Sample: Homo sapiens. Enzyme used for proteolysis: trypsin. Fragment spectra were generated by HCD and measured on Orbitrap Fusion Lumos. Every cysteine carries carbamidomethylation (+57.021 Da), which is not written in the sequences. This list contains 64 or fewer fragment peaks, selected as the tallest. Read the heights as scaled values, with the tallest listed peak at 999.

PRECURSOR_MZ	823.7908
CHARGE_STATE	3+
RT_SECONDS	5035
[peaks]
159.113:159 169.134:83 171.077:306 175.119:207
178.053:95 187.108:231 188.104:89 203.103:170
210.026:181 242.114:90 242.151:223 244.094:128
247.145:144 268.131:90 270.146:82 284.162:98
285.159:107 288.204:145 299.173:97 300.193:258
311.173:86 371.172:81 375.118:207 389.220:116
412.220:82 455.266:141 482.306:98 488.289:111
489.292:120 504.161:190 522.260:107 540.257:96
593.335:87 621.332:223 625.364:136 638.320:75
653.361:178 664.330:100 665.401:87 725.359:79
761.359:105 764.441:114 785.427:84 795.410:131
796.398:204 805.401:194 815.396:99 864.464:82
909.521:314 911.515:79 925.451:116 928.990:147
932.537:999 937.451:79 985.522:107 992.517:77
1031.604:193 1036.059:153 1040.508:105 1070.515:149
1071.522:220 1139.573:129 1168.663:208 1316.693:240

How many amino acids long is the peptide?
Number of residues: 26.

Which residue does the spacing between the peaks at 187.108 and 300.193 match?
The difference is 113.085, which corresponds to leucine or isoleucine (L/I), residue mass 113.084.

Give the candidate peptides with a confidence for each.
SVLVTIEASGSSAVHVPAPGGAPPIR - 0.99

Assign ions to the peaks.
| m/z | ion |
|---|---|
| 159.113 | a2 |
| 175.119 | y1 |
| 187.108 | b2 |
| 288.204 | y2 |
| 300.193 | b3 |
| 482.306 | y4 |
| 593.335 | y6-17 |
| 764.441 | y8 |
| 785.427 | y17^2 |
| 864.464 | y19^2 |
| 928.990 | y20^2 |
| 932.537 | y10 |
| 985.522 | y21^2 |
| 1031.604 | y11 |
| 1036.059 | y22^2 |
| 1168.663 | y12 |

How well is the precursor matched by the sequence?
The calculated value is m/z 823.7869, and the resulting error is +4.8 ppm.

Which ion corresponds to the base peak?
The ion y10 gives the peak at m/z 932.537; it corresponds to the last 10 residues (PAPGGAPPIR), charge 1+.

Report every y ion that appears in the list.
y1, y2, y4, y8, y10, y11, y12, y17, y19, y20, y21 and y22.

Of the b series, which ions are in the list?
b2 and b3.